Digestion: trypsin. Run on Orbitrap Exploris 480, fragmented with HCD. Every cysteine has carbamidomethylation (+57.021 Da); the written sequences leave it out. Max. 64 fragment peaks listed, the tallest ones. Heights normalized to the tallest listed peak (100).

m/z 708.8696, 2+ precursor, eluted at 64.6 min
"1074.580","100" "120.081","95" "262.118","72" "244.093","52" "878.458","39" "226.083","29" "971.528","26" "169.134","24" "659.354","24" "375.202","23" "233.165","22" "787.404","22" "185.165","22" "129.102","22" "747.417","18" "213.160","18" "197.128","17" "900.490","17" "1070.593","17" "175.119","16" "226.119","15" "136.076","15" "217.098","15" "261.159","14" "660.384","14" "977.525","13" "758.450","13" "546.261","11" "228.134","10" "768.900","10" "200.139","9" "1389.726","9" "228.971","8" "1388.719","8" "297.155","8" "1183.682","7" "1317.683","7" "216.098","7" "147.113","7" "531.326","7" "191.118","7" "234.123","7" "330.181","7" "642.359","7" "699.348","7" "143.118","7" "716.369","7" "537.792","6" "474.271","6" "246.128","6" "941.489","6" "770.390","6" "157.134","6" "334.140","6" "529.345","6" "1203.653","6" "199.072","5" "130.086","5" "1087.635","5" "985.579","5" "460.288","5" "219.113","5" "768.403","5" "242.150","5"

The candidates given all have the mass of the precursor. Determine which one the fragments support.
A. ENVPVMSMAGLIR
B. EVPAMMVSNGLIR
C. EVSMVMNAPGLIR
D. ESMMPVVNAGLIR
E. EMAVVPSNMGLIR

Pick A, ENVPVMSMAGLIR.

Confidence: 99%
Fragment ions: 175.119 is y1+, 529.345 is y5+, 660.384 is y6+, 747.417 is y7+, 878.458 is y8+, 977.525 is y9+, 1074.580 is y10+, 537.792 is y10++, 244.093 is b2+, 226.083 is b2-H2O+, 216.098 is a2+, 242.150 is int. AGL